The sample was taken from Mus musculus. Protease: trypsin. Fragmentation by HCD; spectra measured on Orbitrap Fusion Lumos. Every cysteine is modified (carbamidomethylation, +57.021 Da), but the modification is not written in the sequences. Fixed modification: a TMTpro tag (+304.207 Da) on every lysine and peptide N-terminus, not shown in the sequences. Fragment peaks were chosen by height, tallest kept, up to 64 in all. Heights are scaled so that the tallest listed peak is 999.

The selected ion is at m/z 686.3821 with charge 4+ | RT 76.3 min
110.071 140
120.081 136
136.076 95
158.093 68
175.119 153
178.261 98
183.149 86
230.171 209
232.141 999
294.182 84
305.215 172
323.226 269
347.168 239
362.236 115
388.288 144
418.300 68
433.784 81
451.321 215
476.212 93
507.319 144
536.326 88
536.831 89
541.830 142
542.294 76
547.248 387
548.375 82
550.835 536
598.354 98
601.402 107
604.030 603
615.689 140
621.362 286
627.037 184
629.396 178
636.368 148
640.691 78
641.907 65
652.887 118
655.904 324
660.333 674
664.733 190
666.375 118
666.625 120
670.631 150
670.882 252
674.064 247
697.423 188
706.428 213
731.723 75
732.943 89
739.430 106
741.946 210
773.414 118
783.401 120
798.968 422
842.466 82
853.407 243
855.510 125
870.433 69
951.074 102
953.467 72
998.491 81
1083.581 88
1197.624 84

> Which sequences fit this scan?
1. EKFSPLTANLM(+15.99)NLLAENGR [99%]

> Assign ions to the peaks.
y1 at 175.12 | y2 at 232.14 | y14++ at 773.41 | b2++ at 433.78 | b3++ at 507.32 | b4++ at 550.84 | b6++ at 655.90 | b7++ at 706.43 | b8++ at 741.95 | b9++ at 798.97 | b10++ at 855.51 | y1-NH3 at 158.09 | b4-H2O++ at 541.83 | b7-H2O++ at 697.42 | b8-H2O++ at 732.94 | imm(F) at 120.08 | tag ion at 305.22